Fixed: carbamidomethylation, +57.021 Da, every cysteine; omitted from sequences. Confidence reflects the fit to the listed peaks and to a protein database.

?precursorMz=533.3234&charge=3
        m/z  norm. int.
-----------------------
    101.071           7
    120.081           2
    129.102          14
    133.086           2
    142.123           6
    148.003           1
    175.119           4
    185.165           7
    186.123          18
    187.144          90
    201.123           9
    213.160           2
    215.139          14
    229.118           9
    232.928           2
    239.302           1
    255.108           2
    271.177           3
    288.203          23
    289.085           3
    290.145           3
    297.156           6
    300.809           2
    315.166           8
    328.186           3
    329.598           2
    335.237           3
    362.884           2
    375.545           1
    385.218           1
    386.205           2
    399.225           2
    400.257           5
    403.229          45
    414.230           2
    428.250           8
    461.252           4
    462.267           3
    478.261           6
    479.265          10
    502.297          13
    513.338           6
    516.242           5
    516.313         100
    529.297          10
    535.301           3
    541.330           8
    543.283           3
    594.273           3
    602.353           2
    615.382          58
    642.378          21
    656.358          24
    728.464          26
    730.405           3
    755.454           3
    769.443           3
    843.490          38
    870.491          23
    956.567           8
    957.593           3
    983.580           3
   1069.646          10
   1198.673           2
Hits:
1) TIGKEIIDLVLDRI	0.99
Mods: none | Formula: C72H128N18O22 | Mass error: +2.1 ppm | Intensity explained: 78% | Bonds covered: 10 of 13 | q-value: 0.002
What each peak is:
  185.165 int. LV-CO
  186.123 int. GK
  187.144 a2
  201.123 int. ID-CO
  213.160 int. LV
  215.139 b2
  229.118 int. ID
  271.177 y2-NH3
  288.203 y2
  297.156 int. GKE-H2O
  315.166 int. GKE
  328.186 int. DLV
  385.218 y3-H2O
  386.205 y3-NH3
  400.257 b4
  403.229 y3
  428.250 int. IGKE
  516.313 y4
  529.297 b5
  615.382 y5
  642.378 b6
  728.464 y6
  755.454 b7
  843.490 y7
  870.491 b8
  956.567 y8
  983.580 b9
  1069.646 y9

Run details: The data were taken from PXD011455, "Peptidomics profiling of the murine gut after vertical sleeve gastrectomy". This one is from Mus musculus. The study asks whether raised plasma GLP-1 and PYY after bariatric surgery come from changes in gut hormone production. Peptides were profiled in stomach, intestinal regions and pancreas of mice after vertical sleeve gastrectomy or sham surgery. No protease was added before measurement. Instrument: Q Exactive.